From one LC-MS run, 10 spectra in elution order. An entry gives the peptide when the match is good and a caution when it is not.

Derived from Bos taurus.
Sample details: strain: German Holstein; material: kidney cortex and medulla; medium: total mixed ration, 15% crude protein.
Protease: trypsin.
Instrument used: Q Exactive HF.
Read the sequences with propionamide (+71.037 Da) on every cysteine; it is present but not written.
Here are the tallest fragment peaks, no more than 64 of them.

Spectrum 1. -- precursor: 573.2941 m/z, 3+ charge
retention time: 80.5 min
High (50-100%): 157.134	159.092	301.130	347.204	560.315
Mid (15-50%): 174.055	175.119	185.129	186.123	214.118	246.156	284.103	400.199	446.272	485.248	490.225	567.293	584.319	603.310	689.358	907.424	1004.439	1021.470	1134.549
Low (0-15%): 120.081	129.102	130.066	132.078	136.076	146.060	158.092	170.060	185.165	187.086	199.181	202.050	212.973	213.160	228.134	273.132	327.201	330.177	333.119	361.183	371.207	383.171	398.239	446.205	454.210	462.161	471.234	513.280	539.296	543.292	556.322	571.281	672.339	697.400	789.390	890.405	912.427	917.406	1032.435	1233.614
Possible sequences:
1) AIWNVINW(+31.99)ENVTAR	90%
PTMs: dioxidation on W8; Molecular formula: C77H116N22O23; Bonds covered: 12 of 13; Source protein: Superoxide dismutase [Mn], mitochondrial (SOD2, P41976)
Peak annotations:
* 157.134 = a2
* 158.092 = y1-NH3
* 159.092 = Imm-W
* 175.119 = y1
* 185.129 = b2
* 185.165 = internal VI-CO
* 186.123 = internal NV-CO
* 213.160 = internal VI
* 214.118 = internal NV
* 228.134 = internal IN
* 246.156 = y2
* 273.132 = internal WN-CO
* 301.130 = internal WN
* 327.201 = internal NVI
* 330.177 = y3-NH3
* 333.119 = internal NW(+31.99)
* 347.204 = y3
* 371.207 = b3
* 400.199 = internal WNV
* 446.205 = internal INW(+31.99)
* 446.272 = y4
* 462.161 = internal NW(+31.99)E
* 485.248 = b4
* 513.280 = internal IWNV
* 543.292 = y5-NH3
* 556.322 = a5
* 560.315 = y5
* 567.293 = prec-H2O(3+)
* 584.319 = b5
* 689.358 = y6
* 697.400 = b6
* 890.405 = y7-NH3
* 907.424 = y7
* 1004.439 = y8-NH3
* 1021.470 = y8
* 1134.549 = y9
* 1233.614 = y10

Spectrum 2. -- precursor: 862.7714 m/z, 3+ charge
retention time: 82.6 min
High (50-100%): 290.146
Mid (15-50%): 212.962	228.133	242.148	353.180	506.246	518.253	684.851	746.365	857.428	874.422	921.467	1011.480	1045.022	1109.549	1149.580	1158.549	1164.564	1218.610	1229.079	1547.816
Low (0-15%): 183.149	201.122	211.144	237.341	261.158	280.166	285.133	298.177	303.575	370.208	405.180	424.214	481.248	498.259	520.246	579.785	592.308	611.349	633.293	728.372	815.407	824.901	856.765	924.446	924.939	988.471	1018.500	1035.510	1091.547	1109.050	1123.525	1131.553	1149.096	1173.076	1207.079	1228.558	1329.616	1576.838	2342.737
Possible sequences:
1) AAVQQLQAEGLSPLFHQLDIDDR + a sodium ion in place of a proton (+21.982 Da) (site open)	90%
Source protein: Carbonyl reductase [NADPH] 1 (CBR1, Q3SZD7)
Peak annotations:
* 183.149 = internal PL-CO
* 201.122 = internal LS
* 211.144 = internal PL
* 228.133 = internal VQ
* 242.148 = b3
* 261.158 = internal LF
* 280.166 = internal LSP-H2O
* 285.133 = internal FH
* 290.146 = y2
* 298.177 = internal LSP
* 353.180 = b4-NH3
* 370.208 = b4
* 405.180 = y3
* 481.248 = b5-NH3
* 498.259 = b5
* 506.246 = y8(2+)
* 518.253 = y4
* 579.785 = y9(2+)
* 611.349 = b6
* 633.293 = y5
* 684.851 = y11(2+)
* 728.372 = y12(2+)
* 746.365 = y6
* 815.407 = y21(3+)
* 856.765 = prec-H2O(3+)
* 874.422 = y7
* 924.446 = y16(2+)
* 924.939 = y16(2+) M+1
* 988.471 = y17(2+)
* 1011.480 = y8
* 1018.500 = b10
* 1045.022 = y18(2+)
* 1091.547 = b20(2+)
* 1109.050 = y19(2+)
* 1109.549 = y19(2+) M+1
* 1149.096 = b21(2+)
* 1158.549 = y9
* 1164.564 = y20-NH3(2+)
* 1173.076 = y20(2+)
* 1218.610 = b12

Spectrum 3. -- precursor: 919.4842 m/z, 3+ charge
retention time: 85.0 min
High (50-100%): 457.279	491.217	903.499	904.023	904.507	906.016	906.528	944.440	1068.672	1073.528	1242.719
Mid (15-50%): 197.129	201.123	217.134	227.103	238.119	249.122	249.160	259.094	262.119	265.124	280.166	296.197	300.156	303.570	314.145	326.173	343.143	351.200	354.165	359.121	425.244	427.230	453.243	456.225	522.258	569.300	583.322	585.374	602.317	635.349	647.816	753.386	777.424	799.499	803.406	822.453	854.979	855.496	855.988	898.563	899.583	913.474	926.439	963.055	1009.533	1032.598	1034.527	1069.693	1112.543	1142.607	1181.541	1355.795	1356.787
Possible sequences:
1) EPVFN(+0.98)DELPACILCGIVTIKPNVK selected as M+1	65%
2) EPVFNDELPACILCGIVTIKPNVK selected as M+2	25%
A deamidated peptide is hard to tell from a heavier isotope of the unmodified one.
Source protein: Flavin-containing monooxygenase 3 (FMO3, Q8HYJ9)
Peak annotations (first sequence):
* 227.103 = b2
* 326.173 = b3
* 343.143 = internal PAC
* 456.225 = internal LPAC
* 457.279 = y4
* 585.374 = y5
* 799.499 = y7
* 898.563 = y8
* 906.016 = y16(2+)
* 913.474 = prec-NH3(3+)
* 1068.672 = y10
* 1242.719 = y11
* 1355.795 = y12
* 1356.787 = y12 M+1

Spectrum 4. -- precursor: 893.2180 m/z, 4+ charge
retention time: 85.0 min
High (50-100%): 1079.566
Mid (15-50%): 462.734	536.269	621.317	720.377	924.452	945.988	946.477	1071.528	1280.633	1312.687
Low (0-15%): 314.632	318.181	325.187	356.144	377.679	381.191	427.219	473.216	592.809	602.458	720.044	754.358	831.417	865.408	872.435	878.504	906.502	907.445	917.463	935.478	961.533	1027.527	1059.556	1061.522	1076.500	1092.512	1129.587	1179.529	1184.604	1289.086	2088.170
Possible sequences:
1) HIVEQM(+15.99)VAFIGAVPGIGPSLQKPFQEYLEAQR selected as M+1	85%
PTMs: oxidation on M6; Molecular formula: C163H254N42O46S; Bonds covered: 11 of 31; Source protein: Vacuole membrane protein 1 (VMP1, Q0VCK9)
Peak annotations:
* 318.181 = internal VAF
* 325.187 = internal GAVP
* 377.679 = b6(2+)
* 427.219 = b7(2+)
* 462.734 = b8(2+)
* 536.269 = b9(2+)
* 592.809 = b10(2+)
* 621.317 = b11(2+)
* 720.044 = y19(3+)
* 720.377 = y19(3+) M+1
* 754.358 = b6
* 907.445 = b8-NH3
* 917.463 = y15(2+)
* 924.452 = b8
* 945.988 = y16(2+)
* 1071.528 = b9
* 1079.566 = y19(2+)
* 1184.604 = b10
* 1280.633 = y10
* 1312.687 = b12

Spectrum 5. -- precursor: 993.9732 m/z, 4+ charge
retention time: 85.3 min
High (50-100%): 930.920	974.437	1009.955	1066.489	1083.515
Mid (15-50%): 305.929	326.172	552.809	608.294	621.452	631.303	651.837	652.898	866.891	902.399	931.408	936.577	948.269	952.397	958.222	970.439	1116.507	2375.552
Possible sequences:
1) EGHSISDMLLPLDGEFVLASGAGFGAADAGSRPDCGPGAR selected as M+1	60%
Peak annotations:
* 326.172 = internal PLD
* 631.303 = y6
* 866.891 = y18(2+)
* 902.399 = y19(2+)
* 930.920 = y20(2+)
* 970.439 = b9
* 974.437 = y21(2+)
* 1009.955 = y22(2+)
* 1066.489 = y23(2+)
* 1083.515 = b10

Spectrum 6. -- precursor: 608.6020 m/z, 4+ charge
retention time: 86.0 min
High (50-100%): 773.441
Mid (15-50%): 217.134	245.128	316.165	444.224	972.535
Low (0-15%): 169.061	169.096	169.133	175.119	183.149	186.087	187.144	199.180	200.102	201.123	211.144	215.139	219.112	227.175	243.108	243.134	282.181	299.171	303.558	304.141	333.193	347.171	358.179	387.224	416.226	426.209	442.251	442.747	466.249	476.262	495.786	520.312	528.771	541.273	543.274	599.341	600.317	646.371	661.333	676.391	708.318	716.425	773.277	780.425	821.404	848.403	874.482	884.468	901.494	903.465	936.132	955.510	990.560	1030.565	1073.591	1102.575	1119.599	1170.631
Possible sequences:
1) ANLLEIAPHLSAPLPIM(+15.99)LPIYK selected as M+1	60%
Peak annotations:
* 169.061 = b2-NH3
* 186.087 = b2
* 299.171 = b3
* 495.786 = y8(2+)
* 520.312 = y4
* 780.425 = y6
* 990.560 = y8

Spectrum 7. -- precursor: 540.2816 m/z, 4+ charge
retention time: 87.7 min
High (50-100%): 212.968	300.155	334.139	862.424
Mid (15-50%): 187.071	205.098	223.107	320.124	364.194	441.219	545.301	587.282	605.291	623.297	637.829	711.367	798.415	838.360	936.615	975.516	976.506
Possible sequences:
1) TSSYLALFGEILGLNHFM(+15.99)K selected as M+1	90%
PTMs: oxidation on M18; Molecular formula: C100H153N23O28S; Bonds covered: 6 of 18; Source protein: Arylacetamide deacetylase (AADAC, Q0P5B7)
Peak annotations:
* 187.071 = internal GE
* 205.098 = internal FG
* 300.155 = internal GEI
* 334.139 = internal FGE
* 441.219 = y3
* 605.291 = b6-H2O
* 623.297 = b6
* 637.829 = y11(2+)
* 711.367 = y12(2+)
* 862.424 = y7
* 975.516 = y8
* 976.506 = y17-NH3(2+)

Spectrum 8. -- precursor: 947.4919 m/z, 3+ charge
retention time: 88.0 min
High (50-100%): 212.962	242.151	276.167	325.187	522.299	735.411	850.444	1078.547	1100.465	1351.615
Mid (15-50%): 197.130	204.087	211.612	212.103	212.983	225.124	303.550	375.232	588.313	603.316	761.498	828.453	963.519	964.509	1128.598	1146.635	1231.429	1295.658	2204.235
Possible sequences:
1) LQPNLYVVAELFTGSEDLDNVFVTR selected as M+1	90%
PTMs: none; Molecular formula: C129H199N31O41; Bonds covered: 9 of 24; Source protein: Glycogen debranching enzyme (AGL, A0AAA9SJD1)
Peak annotations:
* 225.124 = b2-NH3
* 242.151 = b2
* 276.167 = y2
* 325.187 = internal PNL
* 375.232 = y3
* 522.299 = y4
* 735.411 = y6
* 828.453 = b7
* 850.444 = y7
* 963.519 = y8
* 1078.547 = y9

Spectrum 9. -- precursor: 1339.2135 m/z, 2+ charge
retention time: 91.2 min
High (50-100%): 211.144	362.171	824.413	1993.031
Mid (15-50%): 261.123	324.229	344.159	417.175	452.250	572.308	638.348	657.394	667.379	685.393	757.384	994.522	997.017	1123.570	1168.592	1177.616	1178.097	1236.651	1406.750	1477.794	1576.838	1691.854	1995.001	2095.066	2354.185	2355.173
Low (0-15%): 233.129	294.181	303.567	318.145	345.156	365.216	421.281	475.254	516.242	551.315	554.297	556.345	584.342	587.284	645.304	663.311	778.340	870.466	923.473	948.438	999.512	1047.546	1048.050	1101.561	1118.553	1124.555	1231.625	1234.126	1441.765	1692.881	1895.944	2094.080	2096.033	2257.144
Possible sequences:
1) PLLPYTPGFDVAGIIEAVGESVSAFK	99%
PTMs: none; Molecular formula: C126H193N27O37; Bonds covered: 20 of 25; Source protein: Zeta-crystallin (CRYZ, O97764)
Peak annotations:
* 211.144 = b2
* 233.129 = internal PY-CO
* 261.123 = internal PY
* 294.181 = y2
* 324.229 = b3
* 344.159 = internal PYT-H2O
* 362.171 = internal PYT
* 365.216 = y3
* 417.175 = internal PGFD
* 421.281 = b4
* 452.250 = y4
* 475.254 = internal LPYT
* 516.242 = internal PYTPG
* 551.315 = y5
* 556.345 = a5
* 584.342 = b5
* 587.284 = internal PGFDVA
* 638.348 = y6
* 657.394 = a6
* 663.311 = internal PYTPGF
* 667.379 = b6-H2O
* 685.393 = b6
* 824.413 = y8
* 923.473 = y9
* 994.522 = y10
* 997.017 = y20(2+)
* 1047.546 = y21(2+)
* 1048.050 = y21(2+) M+1
* 1101.561 = b10
* 1123.570 = y11
* 1168.592 = y23-H2O(2+)
* 1177.616 = y23(2+)
* 1234.126 = y24(2+)
* 1236.651 = y12
* 1406.750 = y14
* 1441.765 = b14
* 1477.794 = y15
* 1576.838 = y16
* 1691.854 = y17
* 1895.944 = y19
* 1993.031 = y20
* 2094.080 = y21
* 2095.066 = y21 M+1
* 2257.144 = y22
* 2354.185 = y23
* 2355.173 = y23 M+1

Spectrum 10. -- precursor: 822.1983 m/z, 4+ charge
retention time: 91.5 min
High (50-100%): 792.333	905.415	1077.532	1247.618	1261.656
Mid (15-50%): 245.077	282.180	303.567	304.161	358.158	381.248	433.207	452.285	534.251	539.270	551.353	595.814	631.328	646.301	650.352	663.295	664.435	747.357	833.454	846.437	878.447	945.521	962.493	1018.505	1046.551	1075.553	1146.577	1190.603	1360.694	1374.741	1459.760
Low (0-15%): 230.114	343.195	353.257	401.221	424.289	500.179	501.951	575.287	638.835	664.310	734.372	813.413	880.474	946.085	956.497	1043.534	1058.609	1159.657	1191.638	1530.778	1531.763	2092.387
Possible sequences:
1) DELLAQHAAGALALPALVAVLTQLIEETEER selected as M+1	99%
PTMs: none; Molecular formula: C145H242N38O48; Bonds covered: 19 of 30; Source protein: Epiplakin 1 (EPPK1, A0A3Q1LMV9)
Peak annotations:
* 230.114 = internal TQ
* 245.077 = b2
* 282.180 = internal ALP
* 304.161 = y2
* 343.195 = internal LTQ
* 358.158 = b3
* 381.248 = internal PALV
* 433.207 = y3
* 452.285 = internal PALVA
* 534.251 = y4
* 539.270 = b11(2+)
* 551.353 = internal PALVAV
* 595.814 = b12(2+)
* 631.328 = b13(2+)
* 663.295 = y5
* 792.333 = y6
* 878.447 = b8
* 905.415 = y7
* 1018.505 = y8
* 1077.532 = b11
* 1146.577 = y9
* 1159.657 = y22-H2O(2+)
* 1190.603 = b12
* 1247.618 = y10
* 1261.656 = b13
* 1360.694 = y11
* 1374.741 = b14
* 1459.760 = y12
* 1530.778 = y13